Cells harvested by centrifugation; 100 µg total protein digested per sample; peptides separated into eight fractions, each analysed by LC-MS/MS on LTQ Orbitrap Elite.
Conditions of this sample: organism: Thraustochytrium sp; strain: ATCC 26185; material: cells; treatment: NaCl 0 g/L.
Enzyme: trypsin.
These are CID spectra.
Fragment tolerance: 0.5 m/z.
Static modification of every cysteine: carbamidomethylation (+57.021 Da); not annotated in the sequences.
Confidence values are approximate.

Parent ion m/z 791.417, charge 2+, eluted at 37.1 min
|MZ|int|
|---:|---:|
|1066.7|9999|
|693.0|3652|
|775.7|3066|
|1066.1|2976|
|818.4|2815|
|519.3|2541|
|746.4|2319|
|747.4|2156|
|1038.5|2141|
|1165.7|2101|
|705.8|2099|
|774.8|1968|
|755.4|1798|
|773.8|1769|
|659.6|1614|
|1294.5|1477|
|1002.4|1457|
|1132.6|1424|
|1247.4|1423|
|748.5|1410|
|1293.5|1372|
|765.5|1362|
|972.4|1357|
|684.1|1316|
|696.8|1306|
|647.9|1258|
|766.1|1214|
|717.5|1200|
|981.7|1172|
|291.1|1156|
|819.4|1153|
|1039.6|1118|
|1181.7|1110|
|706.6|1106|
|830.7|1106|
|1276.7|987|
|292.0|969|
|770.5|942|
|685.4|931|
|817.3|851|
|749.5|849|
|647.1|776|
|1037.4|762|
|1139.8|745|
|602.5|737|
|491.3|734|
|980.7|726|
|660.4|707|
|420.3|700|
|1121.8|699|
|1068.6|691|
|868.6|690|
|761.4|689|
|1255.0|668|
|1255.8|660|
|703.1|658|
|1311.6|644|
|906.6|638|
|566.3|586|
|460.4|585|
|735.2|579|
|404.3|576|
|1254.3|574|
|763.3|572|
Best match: ATVGDTGYASGAASLIK
Probability: 0.99
PTMs: none | Theoretical neutral mass: 1580.8046 Da | Backbone bonds with an ion: 5 of 16 | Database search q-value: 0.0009 | Order not shown by the fragments: A1-T6, G7-Y8, G11-A13, S14-K17
Peaks accounted for: y4 460.4; y7 659.6; y8 746.4; y9 817.3; y11++ 519.3; b8 765.5; y14-H2O++ 647.1; b9-H2O 818.4; y7 iso1 660.4; b9-H2O iso1 819.4